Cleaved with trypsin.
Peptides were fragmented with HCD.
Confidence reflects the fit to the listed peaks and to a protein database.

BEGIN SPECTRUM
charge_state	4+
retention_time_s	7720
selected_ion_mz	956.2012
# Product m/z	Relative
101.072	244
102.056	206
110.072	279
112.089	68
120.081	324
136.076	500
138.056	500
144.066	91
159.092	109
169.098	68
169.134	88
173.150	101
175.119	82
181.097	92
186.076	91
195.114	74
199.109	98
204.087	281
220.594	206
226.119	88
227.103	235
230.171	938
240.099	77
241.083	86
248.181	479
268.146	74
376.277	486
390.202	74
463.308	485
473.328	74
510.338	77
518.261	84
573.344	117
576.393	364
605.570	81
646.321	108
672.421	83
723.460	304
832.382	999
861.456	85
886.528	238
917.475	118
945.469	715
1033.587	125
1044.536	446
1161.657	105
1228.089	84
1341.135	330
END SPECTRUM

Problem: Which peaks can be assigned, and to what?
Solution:
101.072,imm Q
102.056,imm E
110.072,imm H
112.089,imm R-NH3
120.081,imm F
136.076,imm Y
159.092,imm W
199.109,int(PE-CO)
227.103,int(PE)
230.171,whole tag
376.277,y(1)
390.202,b(1)
463.308,y(2)
518.261,b(2)
576.393,y(3)
646.321,b(3)
723.460,y(4)
832.382,b(5)
886.528,y(5)
917.475,a(6)
945.469,b(6)
1033.587,y(6)
1044.536,b(7)
1161.657,y(7)

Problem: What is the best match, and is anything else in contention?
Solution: (tmt)-C(cam)QQEGLVPEGS(ph)ADEERDHWQQFYFLSK(tmt), probability 99%

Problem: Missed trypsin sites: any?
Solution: It contains 1, located after R16.

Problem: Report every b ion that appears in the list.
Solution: b1, b2, b3, b5, b6 and b7.

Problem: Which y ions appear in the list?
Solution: y1, y2, y3, y4, y5, y6 and y7.